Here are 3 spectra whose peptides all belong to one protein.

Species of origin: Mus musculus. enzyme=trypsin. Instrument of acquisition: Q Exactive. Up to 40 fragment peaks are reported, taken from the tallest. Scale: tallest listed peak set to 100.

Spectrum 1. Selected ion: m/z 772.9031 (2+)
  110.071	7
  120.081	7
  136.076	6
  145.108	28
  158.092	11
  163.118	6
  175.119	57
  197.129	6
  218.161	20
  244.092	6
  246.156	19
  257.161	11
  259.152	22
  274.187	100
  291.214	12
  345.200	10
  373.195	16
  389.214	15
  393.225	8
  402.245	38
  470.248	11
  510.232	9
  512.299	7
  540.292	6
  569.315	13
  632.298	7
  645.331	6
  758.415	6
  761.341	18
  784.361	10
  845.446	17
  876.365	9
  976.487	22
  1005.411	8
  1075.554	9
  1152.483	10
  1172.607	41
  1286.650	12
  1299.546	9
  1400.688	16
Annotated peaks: 145.108 [intact tag], 158.092 [y1-NH3], 175.119 [y1], 197.129 [int(PV)], 244.092 [int(QD)], 257.161 [y2-NH3], 259.152 [b1], 274.187 [y2], 345.200 [a2], 373.195 [b2], 402.245 [y3], 470.248 [b3], 569.315 [b4], 645.331 [y5], 758.415 [y6], 845.446 [y7], 976.487 [y8], 1075.554 [y9], 1172.607 [y10], 1286.650 [y11]
Leading candidate: (+144.10)-NNPVMSLQDQVR (99%)

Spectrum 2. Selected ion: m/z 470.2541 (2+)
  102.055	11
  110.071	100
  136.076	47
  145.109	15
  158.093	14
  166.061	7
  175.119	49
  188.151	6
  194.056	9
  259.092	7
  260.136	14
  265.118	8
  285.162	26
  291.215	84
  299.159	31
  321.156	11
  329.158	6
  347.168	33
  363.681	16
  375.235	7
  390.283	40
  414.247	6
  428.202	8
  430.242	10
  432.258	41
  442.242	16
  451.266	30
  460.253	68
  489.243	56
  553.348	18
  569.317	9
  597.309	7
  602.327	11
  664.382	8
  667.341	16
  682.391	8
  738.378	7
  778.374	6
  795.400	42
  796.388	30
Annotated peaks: 136.076 [immonium Y], 145.109 [intact tag], 158.093 [y1-NH3], 175.119 [y1], 321.156 [y2-NH3], 451.266 [y3], 489.243 [b4], 602.327 [b5], 667.341 [y5], 738.378 [y6]
Leading candidate: (+144.10)-GATDLYR (99%)

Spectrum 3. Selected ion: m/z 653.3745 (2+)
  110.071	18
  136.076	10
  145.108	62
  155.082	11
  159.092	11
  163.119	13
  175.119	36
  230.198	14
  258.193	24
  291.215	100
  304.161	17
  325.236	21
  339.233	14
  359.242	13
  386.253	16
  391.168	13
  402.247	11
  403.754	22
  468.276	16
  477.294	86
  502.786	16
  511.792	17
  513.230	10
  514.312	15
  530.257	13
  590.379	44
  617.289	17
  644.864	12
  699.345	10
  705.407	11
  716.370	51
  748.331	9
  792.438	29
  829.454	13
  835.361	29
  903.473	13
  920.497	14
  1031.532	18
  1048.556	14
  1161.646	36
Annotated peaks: 145.108 [intact tag], 159.092 [immonium W], 230.198 [a1], 258.193 [b1], 291.215 [y1], 386.253 [b2], 477.294 [y2], 514.312 [b3], 590.379 [y3], 644.864 [precursor-NH3^2+], 699.345 [b5-NH3], 705.407 [y4], 716.370 [b5], 792.438 [y5], 829.454 [b6], 903.473 [y6-NH3], 920.497 [y6], 1031.532 [y7-NH3], 1048.556 [y7]
Leading candidate: (+144.10)-LQQSDIWK(+144.10) (99%)

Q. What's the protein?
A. Heparan sulfate 2-O-sulfotransferase 1 (Hs2st1, Q8R3H7).

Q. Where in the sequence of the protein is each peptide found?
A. NNPVMSLQDQVR (112-123), GATDLYR (274-280), LQQSDIWK (304-311).

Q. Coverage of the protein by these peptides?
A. 27 of 356 residues (8%).